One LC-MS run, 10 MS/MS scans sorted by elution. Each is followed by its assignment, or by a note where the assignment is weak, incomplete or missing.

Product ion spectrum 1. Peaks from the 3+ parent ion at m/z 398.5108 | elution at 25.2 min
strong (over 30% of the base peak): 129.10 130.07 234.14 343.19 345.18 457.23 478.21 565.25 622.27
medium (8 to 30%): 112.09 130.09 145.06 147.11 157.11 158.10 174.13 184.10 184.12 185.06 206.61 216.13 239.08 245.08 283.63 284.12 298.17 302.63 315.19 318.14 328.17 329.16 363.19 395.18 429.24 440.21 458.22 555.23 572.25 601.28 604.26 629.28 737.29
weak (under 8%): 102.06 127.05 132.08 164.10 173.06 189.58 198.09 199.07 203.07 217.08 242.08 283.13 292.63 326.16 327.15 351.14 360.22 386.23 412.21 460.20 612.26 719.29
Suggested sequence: RWNN(+0.98)GSDESK
Chance of being right: 95%
Fragment ions:
147.11 → y1 +K
234.14 → y2 +S
363.19 → y3 +E
478.21 → y4 +D
565.25 → y5 +S
283.13 → y5++
622.27 → y6 +G
737.29 → y7 +N(+0.98)
343.19 → b2 +RW
457.23 → b3 +N
572.25 → b4 +N(+0.98)
629.28 → b5 +G
129.10 → y1-H2O
130.09 → y1-NH3
216.13 → y2-H2O
345.18 → y3-H2O
460.20 → y4-H2O
604.26 → y6-H2O
302.63 → y6-H2O++
719.29 → y7-H2O
326.16 → b2-NH3
440.21 → b3-NH3
555.23 → b4-NH3
612.26 → b5-NH3
315.19 → a2
429.24 → a3
601.28 → a5
127.05 → int. GS-H2O
145.06 → int. GS
173.06 → int. N(+0.98)G
185.06 → int. SD-H2O
199.07 → int. ES-H2O
203.07 → int. SD
217.08 → int. ES
245.08 → int. DE
102.06 → imm E
112.09 → imm R-NH3

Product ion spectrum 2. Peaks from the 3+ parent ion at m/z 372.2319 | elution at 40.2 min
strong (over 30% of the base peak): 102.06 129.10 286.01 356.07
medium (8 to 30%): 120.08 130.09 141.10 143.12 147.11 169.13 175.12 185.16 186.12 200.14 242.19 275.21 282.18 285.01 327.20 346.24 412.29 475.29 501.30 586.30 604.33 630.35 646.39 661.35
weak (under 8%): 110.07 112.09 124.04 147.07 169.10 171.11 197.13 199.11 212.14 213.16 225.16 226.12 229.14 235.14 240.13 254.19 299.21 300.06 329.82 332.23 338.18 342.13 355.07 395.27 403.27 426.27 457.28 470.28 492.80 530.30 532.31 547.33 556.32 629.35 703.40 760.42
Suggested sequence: LK(+57.02)LVEEAKK
Chance of being right: 70%
Fragment ions:
147.11 → y1 +K
275.21 → y2 +K
346.24 → y3 +A
475.29 → y4 +E
604.33 → y5 +E
703.40 → y6 +V
501.30 → y8++ +K(+57.02)L
299.21 → b2 +LK(+57.02)
412.29 → b3 +L
129.10 → y1-H2O
130.09 → y1-NH3
457.28 → y4-H2O
229.14 → y4-H2O++
282.18 → b2-NH3
141.10 → b2-H2O++
395.27 → b3-NH3
102.06 → imm E

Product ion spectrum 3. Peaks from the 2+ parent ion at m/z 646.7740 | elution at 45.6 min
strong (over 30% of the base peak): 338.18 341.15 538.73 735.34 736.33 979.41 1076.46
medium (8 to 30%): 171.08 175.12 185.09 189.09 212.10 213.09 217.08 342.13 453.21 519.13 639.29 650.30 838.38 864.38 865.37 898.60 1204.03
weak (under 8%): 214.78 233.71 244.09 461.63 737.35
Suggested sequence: TDPN(+0.98)EPANDYR
Chance of being right: 50%
Could also be: TDPNEPAN(+0.98)DYR (45%)
Fragment ions for the leading candidate:
175.12 → y1 +R
338.18 → y2 +Y
453.21 → y3 +D
735.34 → y6 +PAN
864.38 → y7 +E
979.41 → y8 +N(+0.98)
1076.46 → y9 +P
538.73 → y9++
217.08 → b2 +TD
189.09 → a2
185.09 → int. DP-CO
213.09 → int. DP
342.13 → int. PN(+0.98)E

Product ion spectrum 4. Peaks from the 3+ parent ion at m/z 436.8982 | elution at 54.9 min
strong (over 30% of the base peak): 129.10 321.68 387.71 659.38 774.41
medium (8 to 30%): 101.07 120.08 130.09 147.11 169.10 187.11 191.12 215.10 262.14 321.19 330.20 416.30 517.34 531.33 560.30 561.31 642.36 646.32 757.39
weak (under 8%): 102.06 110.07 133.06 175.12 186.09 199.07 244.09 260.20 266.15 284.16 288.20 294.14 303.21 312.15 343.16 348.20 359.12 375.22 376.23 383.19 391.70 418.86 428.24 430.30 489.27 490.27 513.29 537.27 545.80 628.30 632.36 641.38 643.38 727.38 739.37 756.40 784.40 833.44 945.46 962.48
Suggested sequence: AFKENSN(+0.98)SGIIK
Chance of being right: 80%
Could also be: AFKEN(+0.98)SNSGIIK (10%)
Fragment ions for the leading candidate:
147.11 → y1 +K
260.20 → y2 +I
430.30 → y4 +GI
517.34 → y5 +S
632.36 → y6 +N(+0.98)
833.44 → y8 +NS
962.48 → y9 +E
545.80 → y10++ +K
129.10 → y1-H2O
130.09 → y1-NH3
945.46 → y9-NH3
537.27 → y10-NH3++
191.12 → a2
102.06 → imm E
120.08 → imm F

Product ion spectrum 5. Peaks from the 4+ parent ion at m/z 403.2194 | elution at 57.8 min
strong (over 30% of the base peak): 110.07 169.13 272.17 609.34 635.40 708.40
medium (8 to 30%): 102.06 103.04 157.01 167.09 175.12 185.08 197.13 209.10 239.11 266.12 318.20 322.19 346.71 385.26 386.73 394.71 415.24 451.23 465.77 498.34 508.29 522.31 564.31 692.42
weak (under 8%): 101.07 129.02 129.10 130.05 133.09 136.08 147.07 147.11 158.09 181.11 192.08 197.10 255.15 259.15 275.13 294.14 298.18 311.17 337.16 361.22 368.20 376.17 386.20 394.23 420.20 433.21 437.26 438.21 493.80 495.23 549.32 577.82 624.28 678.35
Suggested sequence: AHQTELTHH(+57.02)LLPR
Chance of being right: 25%
Could also be: AHQTELTH(+57.02)HLLPR (25%); AHQTE(+57.02)LTHHLLPR (20%)
Fragment ions for the leading candidate:
175.12 → y1 +R
272.17 → y2 +P
385.26 → y3 +L
498.34 → y4 +L
692.42 → y5 +H(+57.02)
346.71 → y5++
415.24 → y6++ +H
465.77 → y7++ +T
522.31 → y8++ +L
209.10 → b2 +AH
337.16 → b3 +Q
438.21 → b4 +T
158.09 → y1-NH3
255.15 → y2-NH3
420.20 → b4-H2O
275.13 → b5-H2O++
181.11 → a2
101.07 → imm Q
102.06 → imm E
110.07 → imm H

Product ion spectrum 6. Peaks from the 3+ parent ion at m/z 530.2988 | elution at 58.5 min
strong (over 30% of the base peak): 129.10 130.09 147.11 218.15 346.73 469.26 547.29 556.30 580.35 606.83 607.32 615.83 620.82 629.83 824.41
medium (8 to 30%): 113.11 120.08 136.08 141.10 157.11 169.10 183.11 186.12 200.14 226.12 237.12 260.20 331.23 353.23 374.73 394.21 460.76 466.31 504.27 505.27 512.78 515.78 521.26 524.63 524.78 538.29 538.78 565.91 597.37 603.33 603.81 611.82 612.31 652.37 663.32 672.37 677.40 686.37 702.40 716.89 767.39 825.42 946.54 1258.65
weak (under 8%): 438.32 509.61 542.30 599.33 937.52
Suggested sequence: RPVLNK(+57.02)GDSSFIAK
Chance of being right: 75%
Fragment ions:
147.11 → y1 +K
218.15 → y2 +A
331.23 → y3 +I
652.37 → y6 +SSF
767.39 → y7 +D
824.41 → y8 +G
505.27 → y9++ +K(+57.02)
716.89 → y13++
353.23 → b3 +RPV
466.31 → b4 +L
580.35 → b5 +N
937.52 → b8 +K(+57.02)GD
469.26 → b8++
512.78 → b9++ +S
556.30 → b10++ +S
1258.65 → b11 +F
629.83 → b11++
686.37 → b12++ +I
129.10 → y1-H2O
130.09 → y1-NH3
200.14 → y2-H2O
374.73 → b6-NH3++
460.76 → b8-NH3++
504.27 → b9-NH3++
547.29 → b10-H2O++
620.82 → b11-H2O++
438.32 → a4
524.63 → p-NH3+++
120.08 → imm F

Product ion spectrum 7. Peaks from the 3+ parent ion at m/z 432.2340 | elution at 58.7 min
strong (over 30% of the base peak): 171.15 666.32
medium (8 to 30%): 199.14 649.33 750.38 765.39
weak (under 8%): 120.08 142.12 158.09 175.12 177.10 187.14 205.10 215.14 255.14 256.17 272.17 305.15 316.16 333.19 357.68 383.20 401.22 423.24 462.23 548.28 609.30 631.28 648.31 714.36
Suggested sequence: none found

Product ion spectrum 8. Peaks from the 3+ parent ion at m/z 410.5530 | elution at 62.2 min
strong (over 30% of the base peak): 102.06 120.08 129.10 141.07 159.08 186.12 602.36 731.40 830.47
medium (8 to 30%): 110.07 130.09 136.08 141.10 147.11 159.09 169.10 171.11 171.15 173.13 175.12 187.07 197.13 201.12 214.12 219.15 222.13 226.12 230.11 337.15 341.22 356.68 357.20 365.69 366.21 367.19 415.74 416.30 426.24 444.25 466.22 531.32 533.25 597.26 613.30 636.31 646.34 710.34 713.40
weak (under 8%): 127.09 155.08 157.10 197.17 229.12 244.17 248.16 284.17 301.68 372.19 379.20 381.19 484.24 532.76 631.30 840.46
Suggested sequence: GENVVEADLKR
Chance of being right: 99%
Fragment ions:
175.12 → y1 +R
531.32 → y4 +DLK
602.36 → y5 +A
301.68 → y5++
731.40 → y6 +E
366.21 → y6++
830.47 → y7 +V
415.74 → y7++
187.07 → b2 +GE
713.40 → y6-H2O
357.20 → y6-H2O++
159.08 → a2
102.06 → imm E

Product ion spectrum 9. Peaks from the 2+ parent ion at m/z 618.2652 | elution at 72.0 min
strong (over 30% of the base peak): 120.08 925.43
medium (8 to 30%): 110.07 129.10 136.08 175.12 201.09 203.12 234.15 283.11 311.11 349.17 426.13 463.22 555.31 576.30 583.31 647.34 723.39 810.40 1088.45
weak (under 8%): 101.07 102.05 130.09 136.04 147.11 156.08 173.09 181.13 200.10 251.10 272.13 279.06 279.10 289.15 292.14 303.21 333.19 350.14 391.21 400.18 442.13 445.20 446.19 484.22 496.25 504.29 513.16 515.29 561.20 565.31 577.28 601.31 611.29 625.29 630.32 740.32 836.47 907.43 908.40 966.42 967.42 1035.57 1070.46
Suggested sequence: FM(+31.99)DYALNDSK
Chance of being right: 90%
Fragment ions:
147.11 → y1 +K
234.15 → y2 +S
349.17 → y3 +D
463.22 → y4 +N
576.30 → y5 +L
647.34 → y6 +A
810.40 → y7 +Y
925.43 → y8 +D
1088.45 → y9 +M(+31.99)
311.11 → b2 +FM(+31.99)
426.13 → b3 +D
129.10 → y1-H2O
130.09 → y1-NH3
445.20 → y4-H2O
446.19 → y4-NH3
908.40 → y8-NH3
283.11 → a2
251.10 → int. DY-CO
279.06 → int. M(+31.99)D
279.10 → int. DY
350.14 → int. DYA
442.13 → int. M(+31.99)DY
513.16 → int. M(+31.99)DYA
120.08 → imm F
136.08 → imm Y

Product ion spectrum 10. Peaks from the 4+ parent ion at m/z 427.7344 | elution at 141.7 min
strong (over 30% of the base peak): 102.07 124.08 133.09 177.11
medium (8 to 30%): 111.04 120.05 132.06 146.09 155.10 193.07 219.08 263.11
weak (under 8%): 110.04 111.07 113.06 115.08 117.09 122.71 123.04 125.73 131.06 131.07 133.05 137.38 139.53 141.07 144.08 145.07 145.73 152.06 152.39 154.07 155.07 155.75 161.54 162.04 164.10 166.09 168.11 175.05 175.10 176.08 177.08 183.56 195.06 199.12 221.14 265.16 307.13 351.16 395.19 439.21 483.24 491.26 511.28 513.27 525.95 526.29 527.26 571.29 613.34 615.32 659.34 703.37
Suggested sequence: unassigned

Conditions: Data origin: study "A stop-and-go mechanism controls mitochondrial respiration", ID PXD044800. Origin (species): Saccharomyces cerevisiae. The sample: material: mitochondria. Protein digestion was performed with trypsin. Data acquired on Orbitrap Exploris 480.